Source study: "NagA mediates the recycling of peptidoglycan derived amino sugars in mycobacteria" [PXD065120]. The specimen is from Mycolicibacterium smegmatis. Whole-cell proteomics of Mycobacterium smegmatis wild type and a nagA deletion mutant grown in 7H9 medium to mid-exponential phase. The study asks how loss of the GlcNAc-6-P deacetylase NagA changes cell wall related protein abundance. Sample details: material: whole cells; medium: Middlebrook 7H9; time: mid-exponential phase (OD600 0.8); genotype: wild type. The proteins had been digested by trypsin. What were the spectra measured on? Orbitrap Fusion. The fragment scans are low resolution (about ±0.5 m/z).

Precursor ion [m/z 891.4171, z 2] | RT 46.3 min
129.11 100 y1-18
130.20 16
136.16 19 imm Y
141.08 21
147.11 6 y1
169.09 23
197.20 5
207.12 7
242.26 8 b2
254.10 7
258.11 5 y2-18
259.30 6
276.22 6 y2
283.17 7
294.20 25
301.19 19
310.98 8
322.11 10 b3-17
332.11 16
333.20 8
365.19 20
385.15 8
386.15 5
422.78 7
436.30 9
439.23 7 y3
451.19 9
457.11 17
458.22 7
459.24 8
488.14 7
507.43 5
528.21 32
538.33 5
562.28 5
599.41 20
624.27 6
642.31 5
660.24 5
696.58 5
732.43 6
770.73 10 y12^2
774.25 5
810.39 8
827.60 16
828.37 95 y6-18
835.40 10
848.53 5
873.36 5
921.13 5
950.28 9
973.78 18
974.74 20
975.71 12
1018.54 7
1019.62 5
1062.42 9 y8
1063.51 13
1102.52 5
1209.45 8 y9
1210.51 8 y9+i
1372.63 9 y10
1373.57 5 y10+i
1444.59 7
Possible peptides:
* IKPAYFTDDEYYEK (confidence 0.99)
Mods: none
Formula: C84H116N16O27
Monoisotopic mass: 1780.8196 Da
Error: +0.0 ppm
Intensity explained: 37%
Cleavages seen: 7 of 13
Precursor neutral mass: 1780.820 Da
Stretches of unproven order: I1-K2, P3-A4, T7-Y11